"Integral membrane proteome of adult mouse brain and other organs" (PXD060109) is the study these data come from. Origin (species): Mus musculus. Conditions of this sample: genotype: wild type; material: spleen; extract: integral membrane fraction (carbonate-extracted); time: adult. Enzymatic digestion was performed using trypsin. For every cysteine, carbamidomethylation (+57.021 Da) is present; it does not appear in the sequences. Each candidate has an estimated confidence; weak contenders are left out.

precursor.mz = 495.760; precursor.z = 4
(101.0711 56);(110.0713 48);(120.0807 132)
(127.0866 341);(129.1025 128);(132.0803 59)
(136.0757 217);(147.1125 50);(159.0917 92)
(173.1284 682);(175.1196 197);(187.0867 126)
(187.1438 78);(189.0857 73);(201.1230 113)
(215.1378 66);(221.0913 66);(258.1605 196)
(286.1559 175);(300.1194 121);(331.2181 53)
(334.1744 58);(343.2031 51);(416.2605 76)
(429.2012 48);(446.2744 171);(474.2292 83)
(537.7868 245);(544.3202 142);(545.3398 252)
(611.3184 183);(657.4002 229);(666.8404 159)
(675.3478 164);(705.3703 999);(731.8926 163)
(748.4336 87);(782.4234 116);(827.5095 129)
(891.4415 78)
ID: SLDTTLQFPYKEPERR (prob. 99%)
Modified residues: none
Molecular formula: C88H138N24O28
Share of listed intensity explained: 38%
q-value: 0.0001
Source protein: Proto-oncogene vav (Vav1, P27870)
Taxon: Mus musculus
Explained peaks:
101.07  Q immonium
120.08  F immonium
136.08  Y immonium
173.13  a2
175.12  y1
201.12  b2
331.22  y2
537.79  y8(2+)
611.32  y9(2+)
666.84  y10-NH3(2+)
675.35  y10(2+)
731.89  y11(2+)
782.42  y12(2+)